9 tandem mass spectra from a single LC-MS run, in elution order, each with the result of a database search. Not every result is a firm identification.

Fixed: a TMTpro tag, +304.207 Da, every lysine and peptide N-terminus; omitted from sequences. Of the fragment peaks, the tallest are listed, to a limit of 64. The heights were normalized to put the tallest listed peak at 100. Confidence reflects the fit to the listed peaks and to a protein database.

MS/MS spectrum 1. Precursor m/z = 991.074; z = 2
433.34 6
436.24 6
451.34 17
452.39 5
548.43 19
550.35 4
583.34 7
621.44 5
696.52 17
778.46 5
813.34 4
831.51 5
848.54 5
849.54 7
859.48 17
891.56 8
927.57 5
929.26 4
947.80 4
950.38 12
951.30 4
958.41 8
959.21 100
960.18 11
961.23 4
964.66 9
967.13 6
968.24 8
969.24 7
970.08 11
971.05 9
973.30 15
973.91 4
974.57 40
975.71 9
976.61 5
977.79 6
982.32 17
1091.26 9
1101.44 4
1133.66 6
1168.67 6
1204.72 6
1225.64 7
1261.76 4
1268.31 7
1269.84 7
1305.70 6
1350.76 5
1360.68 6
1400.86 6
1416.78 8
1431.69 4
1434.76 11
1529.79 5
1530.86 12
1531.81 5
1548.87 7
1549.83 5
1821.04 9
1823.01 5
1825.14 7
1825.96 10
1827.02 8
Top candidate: M[Oxidation]EPLNN[Deamidated]LQVAVK
Reliability: doubtful
Other possibilities: M[Oxidation]EPLN[Deamidated]NLQVAVK (doubtful)
Annotation for the leading candidate: 451.34: y1, 550.35: y2, 621.44: y3, 848.54: y5, 1400.86: y10, 1529.79: y11, 1133.66: b7, 1261.76: b8, 1360.68: b9, 1431.69: b10, 1530.86: b11, 433.34: y1-H2O, 831.51: y5-NH3, 982.32: prec-H2O^2+, 1531.81: b11 M+1

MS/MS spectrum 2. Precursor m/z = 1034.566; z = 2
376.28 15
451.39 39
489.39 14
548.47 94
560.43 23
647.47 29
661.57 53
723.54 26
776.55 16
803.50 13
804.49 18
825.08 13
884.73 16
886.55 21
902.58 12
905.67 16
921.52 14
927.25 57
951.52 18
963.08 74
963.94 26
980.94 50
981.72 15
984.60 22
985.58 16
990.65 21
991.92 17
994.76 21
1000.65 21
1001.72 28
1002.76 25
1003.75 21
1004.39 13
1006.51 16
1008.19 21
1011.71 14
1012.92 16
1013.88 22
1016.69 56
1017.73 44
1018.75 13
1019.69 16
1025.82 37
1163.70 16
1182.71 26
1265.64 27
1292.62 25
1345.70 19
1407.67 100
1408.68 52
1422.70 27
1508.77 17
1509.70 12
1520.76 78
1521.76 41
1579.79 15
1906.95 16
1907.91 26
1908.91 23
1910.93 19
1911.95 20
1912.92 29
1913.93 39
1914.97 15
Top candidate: ALAYYNYEDLPK
Reliability: confident
Other possibilities: n/a
Chemical formula: C85[13C]14H148N16[15N]4O27 | Intensity explained: 44% | Peptide ends: one end was not made by the enzyme | Order not fixed by the main ion series: none
Annotation: 451.39: y1, 548.47: y2, 661.57: y3, 776.55: y4, 905.67: y5, 1182.71: y7, 1345.70: y8, 1508.77: y9, 1579.79: y10, 376.28: b1, 489.39: b2, 560.43: b3, 723.54: b4, 886.55: b5, 1000.65: b6, 1163.70: b7, 1292.62: b8, 1407.67: b9, 1520.76: b10, 1025.82: prec-H2O^2+, 1408.68: b9 M+1, 1509.70: y9 M+1, 1521.76: b10 M+1

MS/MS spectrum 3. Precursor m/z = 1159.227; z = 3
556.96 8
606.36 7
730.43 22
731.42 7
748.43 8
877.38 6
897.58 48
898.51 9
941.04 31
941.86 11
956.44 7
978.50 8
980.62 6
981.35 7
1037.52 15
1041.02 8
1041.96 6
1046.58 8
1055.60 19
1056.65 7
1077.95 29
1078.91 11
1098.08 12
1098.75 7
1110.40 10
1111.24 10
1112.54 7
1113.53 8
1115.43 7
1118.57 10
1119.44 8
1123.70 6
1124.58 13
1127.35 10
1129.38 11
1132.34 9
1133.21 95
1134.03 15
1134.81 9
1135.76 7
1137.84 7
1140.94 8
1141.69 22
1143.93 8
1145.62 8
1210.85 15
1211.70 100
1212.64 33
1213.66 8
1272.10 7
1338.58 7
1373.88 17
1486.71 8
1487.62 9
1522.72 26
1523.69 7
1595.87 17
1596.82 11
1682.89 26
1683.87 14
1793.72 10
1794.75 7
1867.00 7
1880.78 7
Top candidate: PGAAEPEVGVPSSLSPSSPSSSWTETDVEER
Reliability: fairly confident
Other possibilities: n/a
Chemical formula: C142[13C]7H232N36[15N]2O57 | Intensity explained: 63% | Order not fixed by the main ion series: P1-E5, P6-E7, P11-S12, S13-L14, P16-S17, P19-S20, S21-W23, T26-R31
Annotation: 748.43: y6, 877.38: y7, 978.50: y8, 1338.58: y11, 1522.72: y13, 1793.72: y16, 897.58: y16^2+, 1880.78: y17, 941.04: y17^2+, 1041.02: y19^2+, 1133.21: y21^2+, 1373.88: y26^2+, 730.43: b5, 956.44: b7, 1055.60: b8, 1112.54: b9, 556.96: b9^2+, 1211.70: b10, 606.36: b10^2+, 1595.87: b14, 1682.89: b15, 1867.00: b17, 1037.52: b8-H2O, 1056.65: b8 M+1, 1212.64: b10 M+1, 1523.69: y13 M+1, 1596.82: b14 M+1, 1683.87: b15 M+1, 1794.75: y16 M+1

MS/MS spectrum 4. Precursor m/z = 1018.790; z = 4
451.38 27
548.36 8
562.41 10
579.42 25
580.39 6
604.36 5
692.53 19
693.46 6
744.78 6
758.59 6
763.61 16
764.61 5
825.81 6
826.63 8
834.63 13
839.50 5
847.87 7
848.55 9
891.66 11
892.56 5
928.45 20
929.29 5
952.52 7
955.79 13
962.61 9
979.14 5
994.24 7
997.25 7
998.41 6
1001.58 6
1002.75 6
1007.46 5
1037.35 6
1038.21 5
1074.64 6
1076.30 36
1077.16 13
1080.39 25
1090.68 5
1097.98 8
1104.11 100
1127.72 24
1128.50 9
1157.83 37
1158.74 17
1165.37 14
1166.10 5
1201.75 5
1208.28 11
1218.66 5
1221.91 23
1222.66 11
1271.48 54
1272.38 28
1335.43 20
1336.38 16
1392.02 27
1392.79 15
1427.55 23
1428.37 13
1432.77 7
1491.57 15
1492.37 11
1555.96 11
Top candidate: Q[Deamidated]LQEQHYQQYMQQLYQVQLAQQQAALQK
Reliability: doubtful
Other possibilities: QLQEQHYQ[Deamidated]QYMQQLYQVQLAQQQAALQK (doubtful); QLQEQHYQQ[Deamidated]YMQQLYQVQLAQQQAALQK (doubtful); QLQEQ[Deamidated]HYQQYMQQLYQVQLAQQQAALQK (doubtful)
Annotation for the leading candidate: 451.38: y1, 579.42: y2, 692.53: y3, 763.61: y4, 834.63: y5, 962.61: y6, 1090.68: y7, 1218.66: y8, 826.63: b10^2+, 1076.30: b14^2+, 1157.83: b15^2+, 1271.48: b17^2+, 1555.96: b22^2+, 562.41: y2-NH3, 1201.75: y8-NH3, 580.39: y2 M+1, 693.46: y3 M+1, 764.61: y4 M+1

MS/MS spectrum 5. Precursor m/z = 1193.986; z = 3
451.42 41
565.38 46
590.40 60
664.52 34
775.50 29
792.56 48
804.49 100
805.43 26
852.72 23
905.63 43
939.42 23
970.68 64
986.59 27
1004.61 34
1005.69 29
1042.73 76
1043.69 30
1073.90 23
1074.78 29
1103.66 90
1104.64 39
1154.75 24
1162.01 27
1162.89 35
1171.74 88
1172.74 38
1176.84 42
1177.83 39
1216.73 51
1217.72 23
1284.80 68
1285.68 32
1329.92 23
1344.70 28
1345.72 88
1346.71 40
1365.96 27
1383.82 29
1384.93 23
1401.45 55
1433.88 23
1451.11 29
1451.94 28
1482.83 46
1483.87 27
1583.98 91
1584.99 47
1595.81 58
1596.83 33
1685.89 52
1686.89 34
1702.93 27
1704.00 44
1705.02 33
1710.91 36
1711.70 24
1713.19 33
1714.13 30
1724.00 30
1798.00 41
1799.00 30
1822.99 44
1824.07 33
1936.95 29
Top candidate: TSVQFQN[Deamidated]FSPTVVHPGDLQTQLAVQTK
Reliability: doubtful
Other possibilities: TSVQ[Deamidated]FQNFSPTVVHPGDLQTQLAVQTK (doubtful); TSVQFQ[Deamidated]NFSPTVVHPGDLQTQLAVQTK (doubtful)
Annotation for the leading candidate: 451.42: y1, 1433.88: y10, 1702.93: y13, 1162.01: y19^2+, 1344.70: b9, 939.42: b14^2+, 1073.90: b17^2+, 1365.96: b22^2+, 1401.45: b23^2+, 1451.11: b24^2+

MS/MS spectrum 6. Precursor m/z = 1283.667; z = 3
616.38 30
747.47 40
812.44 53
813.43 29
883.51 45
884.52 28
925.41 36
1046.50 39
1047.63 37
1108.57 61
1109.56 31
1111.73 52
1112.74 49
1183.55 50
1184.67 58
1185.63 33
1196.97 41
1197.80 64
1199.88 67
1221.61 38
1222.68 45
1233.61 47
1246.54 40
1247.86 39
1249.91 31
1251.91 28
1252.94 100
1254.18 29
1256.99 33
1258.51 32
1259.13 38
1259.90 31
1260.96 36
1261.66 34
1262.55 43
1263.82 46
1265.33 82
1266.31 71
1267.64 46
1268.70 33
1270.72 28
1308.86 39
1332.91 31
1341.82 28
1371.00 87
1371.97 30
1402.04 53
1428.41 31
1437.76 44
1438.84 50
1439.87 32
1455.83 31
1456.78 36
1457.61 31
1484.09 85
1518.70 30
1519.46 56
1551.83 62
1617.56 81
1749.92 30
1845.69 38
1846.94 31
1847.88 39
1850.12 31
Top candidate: SGLNLQSQFN[Deamidated]LENVTVFNTNEQESTLGQK
Reliability: doubtful
Other possibilities: SGLN[Deamidated]LQSQFNLENVTVFNTNEQESTLGQK (doubtful); SGLNLQSQFNLEN[Deamidated]VTVFNTNEQESTLGQK (doubtful); SGLNLQSQFNLENVTVFNTN[Deamidated]EQESTLGQK (doubtful)
Annotation for the leading candidate: 1437.76: y10, 925.41: b14^2+, 1263.82: b20^2+, 1456.78: b23^2+

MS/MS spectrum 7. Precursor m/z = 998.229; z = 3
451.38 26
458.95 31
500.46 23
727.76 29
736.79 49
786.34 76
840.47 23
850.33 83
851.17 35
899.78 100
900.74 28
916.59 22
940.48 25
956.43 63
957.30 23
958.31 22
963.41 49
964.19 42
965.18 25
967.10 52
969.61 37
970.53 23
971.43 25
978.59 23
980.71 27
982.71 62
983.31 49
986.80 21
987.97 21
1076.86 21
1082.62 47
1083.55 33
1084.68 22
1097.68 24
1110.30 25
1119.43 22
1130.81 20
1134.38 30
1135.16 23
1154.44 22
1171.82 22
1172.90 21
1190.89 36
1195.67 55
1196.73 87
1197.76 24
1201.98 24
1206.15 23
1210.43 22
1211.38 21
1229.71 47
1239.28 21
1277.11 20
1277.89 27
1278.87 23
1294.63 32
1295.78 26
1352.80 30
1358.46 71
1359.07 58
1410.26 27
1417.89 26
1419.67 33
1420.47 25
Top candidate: KFDVNTSAVQVLIEH[Oxidation]IGNLDR
Reliability: leaning
Other possibilities: n/a
Annotation: 840.47: y7, 969.61: y8, 1082.62: y9, 1195.67: y10, 1294.63: y11, 500.46: b3^2+, 736.79: b8^2+, 786.34: b9^2+, 850.33: b10^2+, 899.78: b11^2+, 956.43: b12^2+, 1210.43: b16^2+, 1410.26: b20^2+, 940.48: b20^3+, 970.53: y8 M+1, 1083.55: y9 M+1

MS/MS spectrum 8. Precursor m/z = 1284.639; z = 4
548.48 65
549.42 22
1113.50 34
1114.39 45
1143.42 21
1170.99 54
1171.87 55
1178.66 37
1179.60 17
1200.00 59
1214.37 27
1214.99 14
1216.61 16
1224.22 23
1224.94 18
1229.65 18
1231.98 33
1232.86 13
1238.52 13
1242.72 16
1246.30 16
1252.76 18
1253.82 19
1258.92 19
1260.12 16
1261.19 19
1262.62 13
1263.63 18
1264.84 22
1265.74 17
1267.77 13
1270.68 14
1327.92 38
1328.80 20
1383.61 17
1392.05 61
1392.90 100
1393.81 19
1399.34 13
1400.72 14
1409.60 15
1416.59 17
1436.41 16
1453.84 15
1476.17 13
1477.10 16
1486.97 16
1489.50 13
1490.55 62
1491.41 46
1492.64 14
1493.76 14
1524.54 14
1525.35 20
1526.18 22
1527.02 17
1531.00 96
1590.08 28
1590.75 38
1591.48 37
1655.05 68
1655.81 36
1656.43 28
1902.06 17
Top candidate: ITVEEALAHPYLEQYYDPTDEPVAEEPFTFAMELDDLPK with an M+1 precursor
Reliability: doubtful
Other possibilities: ITVEEALAHPYLEQ[Deamidated]YYDPTDEPVAEEPFTFAMELDDLPK (doubtful)
Annotation for the leading candidate: 548.48: y2, 1264.84: y8, 1170.99: b17^2+, 1392.05: b21^2+, 1525.35: b24^2+, 1590.08: b25^2+, 1113.50: b16^2+ or b8-H2O, 549.42: y2 M+1, 1265.74: y8 M+1

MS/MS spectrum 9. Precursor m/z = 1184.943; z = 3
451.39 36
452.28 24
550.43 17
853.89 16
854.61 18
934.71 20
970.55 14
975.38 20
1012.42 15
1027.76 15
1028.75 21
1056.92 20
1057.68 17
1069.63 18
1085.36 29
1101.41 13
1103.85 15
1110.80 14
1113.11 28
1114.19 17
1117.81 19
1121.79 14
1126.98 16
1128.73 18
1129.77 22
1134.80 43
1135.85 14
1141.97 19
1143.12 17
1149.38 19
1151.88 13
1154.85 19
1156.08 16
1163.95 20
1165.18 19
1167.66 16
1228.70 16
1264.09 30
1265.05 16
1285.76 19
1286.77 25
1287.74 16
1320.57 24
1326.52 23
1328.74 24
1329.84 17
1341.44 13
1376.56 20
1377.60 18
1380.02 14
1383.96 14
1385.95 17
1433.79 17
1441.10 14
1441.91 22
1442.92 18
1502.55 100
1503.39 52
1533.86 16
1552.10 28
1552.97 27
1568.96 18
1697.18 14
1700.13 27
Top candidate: MPDGPVALEESYSAVM[Oxidation]GIVSEVEQYVK with an M+1 precursor
Reliability: tentative
Other possibilities: n/a
Annotation: 451.39: y1, 550.43: y2, 970.55: y5, 1069.63: y6, 1285.76: y8, 1326.52: y21^2+

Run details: Source organism: Homo sapiens. HEK293T cells were subjected to Torin1 treatment or withdrawal of single amino acids, and newly synthesized proteins were labelled with azidohomoalanine, enriched on streptavidin and quantified by TMTpro 16plex. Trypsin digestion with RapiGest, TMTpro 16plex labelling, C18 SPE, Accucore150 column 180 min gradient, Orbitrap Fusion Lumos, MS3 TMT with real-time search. Sample details: strain: HEK293T; material: cultured cells; extract: AHA-labelled newly synthesized proteins, streptavidin enrichment. Digest: trypsin. Tandem mass spectra were obtained on Orbitrap Fusion Lumos by means of CID fragmentation. Low-resolution MS/MS; allow 0.5 m/z on fragment masses.